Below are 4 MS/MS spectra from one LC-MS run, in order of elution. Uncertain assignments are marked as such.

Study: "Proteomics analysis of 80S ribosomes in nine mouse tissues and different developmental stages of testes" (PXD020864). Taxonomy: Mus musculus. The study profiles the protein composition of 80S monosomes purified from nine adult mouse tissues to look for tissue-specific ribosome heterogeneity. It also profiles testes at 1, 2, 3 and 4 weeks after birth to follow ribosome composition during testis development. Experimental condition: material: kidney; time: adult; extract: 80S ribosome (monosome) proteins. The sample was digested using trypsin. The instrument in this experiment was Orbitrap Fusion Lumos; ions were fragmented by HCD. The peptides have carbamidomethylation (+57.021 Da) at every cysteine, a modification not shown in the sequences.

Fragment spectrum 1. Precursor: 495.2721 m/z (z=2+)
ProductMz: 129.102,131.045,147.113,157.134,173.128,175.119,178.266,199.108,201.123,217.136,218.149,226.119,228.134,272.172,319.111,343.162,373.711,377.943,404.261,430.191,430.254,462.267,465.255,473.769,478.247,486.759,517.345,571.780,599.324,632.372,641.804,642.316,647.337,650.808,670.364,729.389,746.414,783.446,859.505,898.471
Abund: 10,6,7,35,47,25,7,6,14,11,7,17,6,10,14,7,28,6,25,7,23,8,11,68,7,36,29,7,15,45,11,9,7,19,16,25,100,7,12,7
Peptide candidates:
* [Carbamyl]-SLNDITKR: probable, 90%
Molecular formula: C40H72N14O15
Mass error: -0.5 ppm
Explained intensity: 51%
Annotation: y6 (746.41); y5 (632.37); parent-NH3^2 (486.76); y4 (517.35); y6^2 (373.71); y3 (404.26); y6-NH3 (729.39); y1 (175.12); y7^2 (430.25); b2-H2O (226.12); y7 (859.51); internal LND (343.16); b1 (131.05); internal LN (228.13)

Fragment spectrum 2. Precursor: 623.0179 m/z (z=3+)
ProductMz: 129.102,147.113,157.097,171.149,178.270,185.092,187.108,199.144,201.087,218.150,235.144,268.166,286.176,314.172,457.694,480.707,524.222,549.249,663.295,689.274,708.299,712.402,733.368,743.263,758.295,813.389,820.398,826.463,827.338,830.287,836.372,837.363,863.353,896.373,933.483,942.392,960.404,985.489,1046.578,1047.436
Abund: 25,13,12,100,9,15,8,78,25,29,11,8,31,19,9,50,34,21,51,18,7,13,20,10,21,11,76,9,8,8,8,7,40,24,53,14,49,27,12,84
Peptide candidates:
* SKN[Deamidated]GIHLYLKPLGPGSGK: possible, 55%
Annotation: y1-H2O (129.10); y1 (147.11); y8 (712.40); y16^2 (826.46); y2-NH3 (187.11)

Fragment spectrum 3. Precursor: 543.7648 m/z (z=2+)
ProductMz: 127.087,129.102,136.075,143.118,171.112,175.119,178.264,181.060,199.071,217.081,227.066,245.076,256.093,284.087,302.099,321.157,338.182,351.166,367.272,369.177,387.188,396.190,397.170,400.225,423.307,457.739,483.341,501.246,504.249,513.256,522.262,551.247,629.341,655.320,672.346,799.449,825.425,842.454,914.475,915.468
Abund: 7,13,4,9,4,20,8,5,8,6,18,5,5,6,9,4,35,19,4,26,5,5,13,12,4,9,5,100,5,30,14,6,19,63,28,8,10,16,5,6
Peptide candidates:
* EDGLK[Carbamyl]YYR: probable, 85%
Molecular formula: C48H71N13O16
Mass error: +0.8 ppm
Explained intensity: 61%
Annotation: y3 (501.25); y4-NH3 (655.32); y2 (338.18); y4 (672.35); y1 (175.12); b2-H2O (227.07); y6 (842.45); b4-H2O (397.17); y6-NH3 (825.43); internal GL-CO (143.12); b3 (302.10); a2 (217.08); b3-H2O (284.09); b2 (245.08); imm Y (136.08); y2-NH3 (321.16); internal GL (171.11)

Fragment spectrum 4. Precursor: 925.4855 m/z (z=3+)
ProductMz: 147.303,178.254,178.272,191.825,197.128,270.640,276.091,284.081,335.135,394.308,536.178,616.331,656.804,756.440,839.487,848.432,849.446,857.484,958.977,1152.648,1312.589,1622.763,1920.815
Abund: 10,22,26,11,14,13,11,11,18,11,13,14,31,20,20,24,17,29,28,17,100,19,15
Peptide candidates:
* KAGWTIVTPPTPVIPDDHPLWMSSK as its M+1 isotope: possible, 60%
Annotation: y11 (1312.59); y11^2 (656.80); b8 (857.48); y17^2 (958.98); y7 (848.43); b7 (756.44); b8-H2O (839.49); b11 (1152.65); internal PV (197.13)